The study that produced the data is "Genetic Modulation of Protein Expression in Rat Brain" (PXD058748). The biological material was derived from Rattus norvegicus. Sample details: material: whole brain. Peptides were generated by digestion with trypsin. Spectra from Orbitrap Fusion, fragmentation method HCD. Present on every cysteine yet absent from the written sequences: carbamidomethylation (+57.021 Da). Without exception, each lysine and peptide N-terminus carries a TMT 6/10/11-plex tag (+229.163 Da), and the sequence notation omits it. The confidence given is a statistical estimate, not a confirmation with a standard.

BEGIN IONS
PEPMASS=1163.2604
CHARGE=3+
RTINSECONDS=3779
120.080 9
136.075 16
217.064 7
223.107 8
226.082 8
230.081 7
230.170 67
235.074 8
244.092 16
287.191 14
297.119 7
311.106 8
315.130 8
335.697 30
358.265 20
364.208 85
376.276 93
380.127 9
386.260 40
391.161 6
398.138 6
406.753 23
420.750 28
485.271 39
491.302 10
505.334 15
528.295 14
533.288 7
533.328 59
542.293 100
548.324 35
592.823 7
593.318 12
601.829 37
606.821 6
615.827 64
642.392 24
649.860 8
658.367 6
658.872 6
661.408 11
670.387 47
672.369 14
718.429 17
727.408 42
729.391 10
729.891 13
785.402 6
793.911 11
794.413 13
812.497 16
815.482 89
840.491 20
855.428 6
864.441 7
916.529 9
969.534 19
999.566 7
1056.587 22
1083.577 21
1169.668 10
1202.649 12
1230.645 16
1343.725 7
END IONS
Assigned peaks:
120.080  immonium F
136.075  immonium Y
217.064  int(M(+15.99)S-H2O)
226.082  int(EN-H2O)
230.170  intact tag
235.074  int(M(+15.99)S)
244.092  int(EN)
287.191  b1
297.119  int(NEA-H2O)
311.106  int(YM(+15.99))
315.130  int(NEA)
335.697  b4++
358.265  a2
364.208  b5++
376.276  y1
380.127  int(SYM(+15.99)-H2O)
386.260  b2
391.161  int(ENF)
398.138  int(SYM(+15.99))
420.750  b6++
485.271  b7++
491.302  y2
505.334  a3
533.288  b8-H2O++
533.328  b3
542.293  b8++
548.324  y3
606.821  b9-H2O++
615.827  b9++
642.392  a4
661.408  y4
670.387  b4
672.369  b10++
718.429  y5
727.408  b5
729.391  b11++
729.891  b11++ isotope
785.402  b12-NH3++
793.911  b12++
794.413  b12++ isotope
812.497  a6
815.482  y6
840.491  b6
916.529  y7
969.534  b7
999.566  y8-CH4SO
1056.587  y9-CH4SO
1083.577  b8
1169.668  y10-CH4SO
1202.649  a9
1230.645  b9
1343.725  b10
Peptide: GVFHGIENFINEASYM(+15.99)SILGM(+15.99)TPGLGDK
Assignment confidence: 99%
Could also be: none
Molecular formula: C150[13C]8H245N35[15N]2O47S2; Cleavages seen: 19 of 27; Source protein: Glutamate dehydrogenase 1, mitochondrial (Glud1, P10860); Location: 275-302; Taxon: Rattus norvegicus; Observed mass: 3486.759 Da; Residues the ladder does not order: A13-M21